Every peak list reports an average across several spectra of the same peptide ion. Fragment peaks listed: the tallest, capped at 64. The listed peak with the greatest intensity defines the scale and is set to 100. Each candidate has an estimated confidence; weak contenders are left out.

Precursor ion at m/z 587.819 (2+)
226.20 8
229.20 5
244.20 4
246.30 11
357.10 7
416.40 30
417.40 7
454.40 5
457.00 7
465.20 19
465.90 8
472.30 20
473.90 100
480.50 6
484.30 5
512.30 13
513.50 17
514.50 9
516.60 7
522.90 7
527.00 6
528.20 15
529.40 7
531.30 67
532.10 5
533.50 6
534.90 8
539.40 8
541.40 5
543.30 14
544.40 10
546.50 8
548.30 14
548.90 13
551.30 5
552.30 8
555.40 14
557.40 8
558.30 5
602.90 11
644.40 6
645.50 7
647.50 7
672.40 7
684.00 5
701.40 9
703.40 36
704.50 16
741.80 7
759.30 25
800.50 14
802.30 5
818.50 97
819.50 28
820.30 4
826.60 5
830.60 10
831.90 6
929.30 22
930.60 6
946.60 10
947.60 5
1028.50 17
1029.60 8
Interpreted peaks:
y2 +VK 246.30
y4 +AV 416.40
y5 +D 531.30
y7 +TA 703.40
y8 +D 818.50
y9 +K 946.60
y9++ 473.90
b3 +LDK 357.10
b4 +D 472.30
b6 +TA 644.40
b7 +D 759.30
b8 +A 830.60
b10 +VV 1028.50
y8-H2O 800.50
b4-H2O 454.40
b5-H2O 555.40
y4 iso1 417.40
y7 iso1 704.50
y8 iso1 819.50
y9 iso1 947.60
b10 iso1 1029.60
Likeliest peptide: LDKDTADAVVK
ID confidence: near certain
Other contenders: none close
Modifications: none; Monoisotopic mass: 1173.6241 Da; Matched intensity: 60%; From protein: Probable phospholipid transport protein YdbH (ydbH, P52645); Location: 770-780; Species: Escherichia coli

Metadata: Taxon: Escherichia coli. Method used for fragmentation: CID. Expect fragment mass errors of up to 0.5 m/z.